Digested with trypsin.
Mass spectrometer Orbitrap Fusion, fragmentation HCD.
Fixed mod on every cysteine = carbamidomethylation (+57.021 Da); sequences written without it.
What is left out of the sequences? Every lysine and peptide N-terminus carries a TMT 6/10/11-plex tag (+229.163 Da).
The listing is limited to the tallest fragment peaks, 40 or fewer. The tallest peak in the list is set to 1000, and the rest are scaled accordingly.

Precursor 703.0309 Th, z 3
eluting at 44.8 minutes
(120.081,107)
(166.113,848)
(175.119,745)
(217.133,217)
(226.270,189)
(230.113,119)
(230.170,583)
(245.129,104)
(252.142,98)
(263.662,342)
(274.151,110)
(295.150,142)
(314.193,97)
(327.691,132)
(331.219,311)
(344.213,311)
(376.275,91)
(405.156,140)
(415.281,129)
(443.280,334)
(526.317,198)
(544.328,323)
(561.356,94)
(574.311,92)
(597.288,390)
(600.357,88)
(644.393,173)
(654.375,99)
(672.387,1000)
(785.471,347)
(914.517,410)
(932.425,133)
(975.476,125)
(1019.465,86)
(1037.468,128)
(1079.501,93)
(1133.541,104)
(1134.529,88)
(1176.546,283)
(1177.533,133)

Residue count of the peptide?
15 amino acid residues.

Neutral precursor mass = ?
First m/z − 1.00728, then × 3: 2106.071 Da.

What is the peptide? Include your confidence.
  NVTQIEPFCLETDRR, probability 99%

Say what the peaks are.
120.081 imm. F | 166.113 y2++ | 175.119 y1 | 217.133 internal PF-CO | 230.113 internal TQ | 230.170 whole tag | 245.129 internal PF | 274.151 y4++ | 314.193 y2-NH3 | 331.219 y2 | 344.213 b1 | 405.156 internal PFC | 443.280 b2 | 526.317 b3-H2O | 544.328 b3 | 597.288 y9++ | 644.393 a4 | 654.375 b4-H2O | 672.387 b4 | 785.471 b5 | 914.517 b6 | 932.425 y7-NH3 | 1079.501 y8-NH3 | 1176.546 y9-NH3